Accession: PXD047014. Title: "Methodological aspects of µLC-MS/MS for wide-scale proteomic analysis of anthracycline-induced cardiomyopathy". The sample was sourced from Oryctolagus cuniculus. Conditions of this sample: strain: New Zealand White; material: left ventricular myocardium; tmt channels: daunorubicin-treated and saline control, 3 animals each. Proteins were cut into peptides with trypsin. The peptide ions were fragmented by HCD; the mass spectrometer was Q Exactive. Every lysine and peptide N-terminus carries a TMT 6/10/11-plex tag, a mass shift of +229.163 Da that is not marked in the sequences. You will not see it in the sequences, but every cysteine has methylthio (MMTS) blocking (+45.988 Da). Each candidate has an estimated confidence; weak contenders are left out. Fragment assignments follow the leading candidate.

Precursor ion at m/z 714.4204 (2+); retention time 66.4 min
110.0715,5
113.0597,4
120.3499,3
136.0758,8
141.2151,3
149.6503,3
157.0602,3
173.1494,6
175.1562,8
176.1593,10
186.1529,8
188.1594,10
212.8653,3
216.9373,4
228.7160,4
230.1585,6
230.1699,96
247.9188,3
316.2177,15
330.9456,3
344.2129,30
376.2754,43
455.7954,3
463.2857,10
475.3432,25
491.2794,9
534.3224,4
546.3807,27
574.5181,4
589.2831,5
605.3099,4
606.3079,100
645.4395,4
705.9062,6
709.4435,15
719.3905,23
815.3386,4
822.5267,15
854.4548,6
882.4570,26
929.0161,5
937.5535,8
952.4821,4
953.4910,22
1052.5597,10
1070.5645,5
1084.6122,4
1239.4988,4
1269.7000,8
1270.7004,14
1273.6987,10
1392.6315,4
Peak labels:
136.0758: Imm-Y
230.1699: tag ion
316.2177: a1
344.2129: b1
376.2754: y1
463.2857: a2
475.3432: y2
491.2794: b2
546.3807: y3
589.2831: b3-NH3
606.3079: b3
705.9062: parent-NH3^2
709.4435: y4
719.3905: b4
822.5267: y5
854.4548: a5
882.4570: b5
937.5535: y6
953.4910: b6
1052.5597: b7
1084.6122: y7
Hits:
  NFDIYAVK (high)
Mods: only the fixed ones; Monoisotopic mass: 1426.8226 Da; From protein: Hydroxysteroid dehydrogenase-like protein 2 (HSDL2, G1TCE9); Location: 256-263; Species: Oryctolagus cuniculus; Measured neutral mass: 1426.826 Da; Order not shown by the fragments: none